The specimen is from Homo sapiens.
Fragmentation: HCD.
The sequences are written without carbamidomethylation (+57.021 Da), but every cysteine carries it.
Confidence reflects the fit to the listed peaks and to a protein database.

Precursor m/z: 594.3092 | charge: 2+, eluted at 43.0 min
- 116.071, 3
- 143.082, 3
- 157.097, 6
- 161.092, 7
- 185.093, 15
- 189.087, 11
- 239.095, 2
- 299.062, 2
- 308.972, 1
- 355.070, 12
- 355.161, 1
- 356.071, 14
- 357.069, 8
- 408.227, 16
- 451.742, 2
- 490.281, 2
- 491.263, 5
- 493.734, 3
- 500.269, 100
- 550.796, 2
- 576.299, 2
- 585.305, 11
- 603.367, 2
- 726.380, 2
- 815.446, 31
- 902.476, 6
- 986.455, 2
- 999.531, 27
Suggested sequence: STPSPDLLMAR (almost certain, 99%)
Precursor error: +1.9 ppm; Matched intensity: 82%; From protein: Sorting nexin-30 (SNX30, Q5VWJ9); Organism: Homo sapiens; Observed mass: 1186.604 Da
Explained peaks:
ion	m/z
internal-PS-CO	157.10
a2	161.09
internal-PS	185.09
b2	189.09
b4-H2O	355.16
y7 2+	408.23
y8 2+	451.74
y4	490.28
y9-H2O 2+	491.26
y9 2+	500.27
y10 2+	550.80
p-H2O 2+	585.31
y5	603.37
y7	815.45
y8	902.48
y9	999.53